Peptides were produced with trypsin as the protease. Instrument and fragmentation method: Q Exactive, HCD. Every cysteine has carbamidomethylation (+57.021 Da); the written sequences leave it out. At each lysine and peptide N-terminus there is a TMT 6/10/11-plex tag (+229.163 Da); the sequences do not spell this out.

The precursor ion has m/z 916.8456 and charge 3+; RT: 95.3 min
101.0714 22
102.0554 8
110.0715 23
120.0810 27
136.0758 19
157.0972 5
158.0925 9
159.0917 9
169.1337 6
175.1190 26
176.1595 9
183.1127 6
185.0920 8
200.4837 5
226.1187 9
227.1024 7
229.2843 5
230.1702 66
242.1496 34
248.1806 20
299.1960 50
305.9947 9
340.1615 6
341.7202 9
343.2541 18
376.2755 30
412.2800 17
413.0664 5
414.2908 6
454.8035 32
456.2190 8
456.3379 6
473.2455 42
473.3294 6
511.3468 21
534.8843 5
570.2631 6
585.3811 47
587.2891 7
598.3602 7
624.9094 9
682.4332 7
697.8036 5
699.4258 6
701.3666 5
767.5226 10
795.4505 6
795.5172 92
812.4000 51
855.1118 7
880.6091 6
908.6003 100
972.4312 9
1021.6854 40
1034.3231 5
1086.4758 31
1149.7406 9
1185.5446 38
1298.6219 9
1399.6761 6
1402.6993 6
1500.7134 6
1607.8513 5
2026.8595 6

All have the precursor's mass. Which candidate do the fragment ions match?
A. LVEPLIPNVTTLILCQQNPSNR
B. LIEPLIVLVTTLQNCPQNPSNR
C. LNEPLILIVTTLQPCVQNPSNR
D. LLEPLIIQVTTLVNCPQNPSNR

Choose D, LLEPLIIQVTTLVNCPQNPSNR. The b and y ion matches total 4 for A, 12 for B, 4 for C and 18 for D.

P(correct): 99%
What each peak is: y1 175.12, y4 473.25, y5 587.29, y7 812.40, y8 972.43, y9 1086.48, y10 1185.54, y11 1298.62, y12 1399.68, y13 1500.71, b1 343.25, b2 456.34, b3 585.38, b4 682.43, b5 795.52, b6 908.60, b7 1021.69, b8 1149.74, y1-NH3 158.09, y4-NH3 456.22, y5-NH3 570.26, a5 767.52, a6 880.61, internal PS-CO 157.10, internal PS 185.09, internal PQ 226.12, internal EP 227.10, internal IQ 242.15, internal PQN 340.16, immonium Q 101.07, immonium E 102.06, tag ion 230.17